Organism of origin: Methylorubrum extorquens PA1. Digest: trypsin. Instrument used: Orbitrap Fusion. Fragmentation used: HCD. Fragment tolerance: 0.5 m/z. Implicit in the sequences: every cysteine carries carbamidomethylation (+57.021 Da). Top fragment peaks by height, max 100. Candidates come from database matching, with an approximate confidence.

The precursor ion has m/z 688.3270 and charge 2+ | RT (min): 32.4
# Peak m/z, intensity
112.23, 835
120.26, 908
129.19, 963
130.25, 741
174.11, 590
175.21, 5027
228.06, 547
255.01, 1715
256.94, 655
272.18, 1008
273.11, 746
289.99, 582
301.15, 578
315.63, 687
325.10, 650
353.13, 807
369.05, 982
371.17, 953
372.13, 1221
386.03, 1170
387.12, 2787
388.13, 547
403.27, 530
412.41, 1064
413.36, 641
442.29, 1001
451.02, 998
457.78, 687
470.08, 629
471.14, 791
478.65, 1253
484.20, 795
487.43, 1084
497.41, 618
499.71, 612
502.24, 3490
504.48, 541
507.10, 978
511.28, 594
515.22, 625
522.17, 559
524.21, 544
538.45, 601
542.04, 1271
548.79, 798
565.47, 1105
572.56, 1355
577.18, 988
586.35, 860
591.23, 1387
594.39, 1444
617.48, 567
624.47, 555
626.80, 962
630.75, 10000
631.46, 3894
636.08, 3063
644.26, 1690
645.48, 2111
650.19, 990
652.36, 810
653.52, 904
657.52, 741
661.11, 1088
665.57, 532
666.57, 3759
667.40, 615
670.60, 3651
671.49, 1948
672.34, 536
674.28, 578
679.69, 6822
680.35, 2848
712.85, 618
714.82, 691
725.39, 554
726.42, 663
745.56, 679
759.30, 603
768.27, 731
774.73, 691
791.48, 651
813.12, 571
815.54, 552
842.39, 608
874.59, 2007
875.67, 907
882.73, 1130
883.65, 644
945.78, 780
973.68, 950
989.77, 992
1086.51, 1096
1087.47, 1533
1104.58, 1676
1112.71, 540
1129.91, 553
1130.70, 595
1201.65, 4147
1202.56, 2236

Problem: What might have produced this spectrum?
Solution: DRDDEQTILDR
Match probability: 99%
Next best: nothing close

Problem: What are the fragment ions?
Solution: [(175.21, "y1"), (255.01, "b2-NH3"), (272.18, "b2"), (369.05, "b3-H2O"), (387.12, "b3"), (388.13, "b3 13C"), (403.27, "y3"), (484.20, "b4-H2O"), (502.24, "b4"), (617.48, "y5"), (630.75, "y10++"), (679.69, "precursor-H2O++"), (745.56, "y6"), (759.30, "b6"), (842.39, "b7-H2O"), (874.59, "y7"), (875.67, "y7 13C"), (973.68, "b8"), (989.77, "y8"), (1086.51, "b9"), (1087.47, "y9-NH3"), (1104.58, "y9"), (1201.65, "b10"), (1202.56, "b10 13C")]